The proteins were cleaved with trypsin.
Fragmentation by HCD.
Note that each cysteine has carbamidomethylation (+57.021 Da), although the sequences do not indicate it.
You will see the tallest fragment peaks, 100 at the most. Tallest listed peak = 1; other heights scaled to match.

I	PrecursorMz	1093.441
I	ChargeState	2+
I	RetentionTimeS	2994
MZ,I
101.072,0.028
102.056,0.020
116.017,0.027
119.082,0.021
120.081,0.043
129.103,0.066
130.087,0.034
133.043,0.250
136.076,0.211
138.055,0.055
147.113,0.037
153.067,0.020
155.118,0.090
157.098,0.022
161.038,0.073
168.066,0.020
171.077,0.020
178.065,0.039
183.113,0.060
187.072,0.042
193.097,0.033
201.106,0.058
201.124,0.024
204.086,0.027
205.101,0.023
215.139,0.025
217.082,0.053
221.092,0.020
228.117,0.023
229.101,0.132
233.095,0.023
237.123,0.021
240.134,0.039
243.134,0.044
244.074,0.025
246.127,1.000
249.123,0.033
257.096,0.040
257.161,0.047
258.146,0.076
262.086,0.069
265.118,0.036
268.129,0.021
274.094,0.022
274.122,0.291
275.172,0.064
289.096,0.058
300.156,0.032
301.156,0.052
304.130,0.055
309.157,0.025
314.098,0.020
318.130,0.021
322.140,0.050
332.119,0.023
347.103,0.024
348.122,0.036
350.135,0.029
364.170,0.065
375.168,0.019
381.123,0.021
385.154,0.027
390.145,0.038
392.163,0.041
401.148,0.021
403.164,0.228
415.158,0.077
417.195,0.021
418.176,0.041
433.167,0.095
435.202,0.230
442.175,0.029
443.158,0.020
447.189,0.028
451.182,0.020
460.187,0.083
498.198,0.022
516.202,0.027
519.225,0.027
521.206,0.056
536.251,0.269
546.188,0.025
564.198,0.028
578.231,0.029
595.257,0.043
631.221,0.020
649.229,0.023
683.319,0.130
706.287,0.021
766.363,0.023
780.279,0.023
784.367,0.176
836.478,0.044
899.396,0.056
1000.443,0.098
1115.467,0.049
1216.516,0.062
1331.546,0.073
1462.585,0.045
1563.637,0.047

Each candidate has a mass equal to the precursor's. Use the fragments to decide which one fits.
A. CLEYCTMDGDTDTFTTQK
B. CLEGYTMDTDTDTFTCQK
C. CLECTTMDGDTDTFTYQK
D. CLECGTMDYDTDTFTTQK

B, peptide CLEGYTMDTDTDTFTCQK.

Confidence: very strong, 99%
Assigned peaks: a2 246.127, b2 274.122, y4 536.251, a1 133.043, y3 435.202, b3 403.164, immonium Y 136.076, y6 784.367, y5 683.319, y8 1000.443, b4 460.187, y2-NH3 258.146, y11 1331.546, internal-TC 262.086, y1-H2O 129.103, y2 275.172, y10 1216.516, internal-CQ 289.096, y7 899.396, internal-GYT-H2O 304.130, internal-DT 217.082, internal-GYT 322.140, y9 1115.467, y13 1563.637, y2-H2O 257.161, y12 1462.585, internal-LE 243.134, immonium F 120.081, internal-EG 187.072, y3-NH3 418.176, internal-TCQ 390.145, y1 147.113, internal-YT 265.118, internal-TMD 348.122, y1-NH3 130.087, internal-GY-CO 193.097, internal-TF 249.123, internal-LEG 300.156, b4-H2O 442.175, internal-EGY 350.135, immonium Q 101.072, b3-H2O 385.154, y4-NH3 519.225, internal-TC-H2O 244.074, internal-LE-CO 215.139, internal-TM-CO 205.101, y6-H2O 766.363, internal-TM 233.095, y3-H2O 417.195, b6-H2O 706.287, internal-YT-CO 237.123, internal-TDT 318.130, internal-EGYT 451.182, internal-GY 221.092, immonium E 102.056, a3 375.168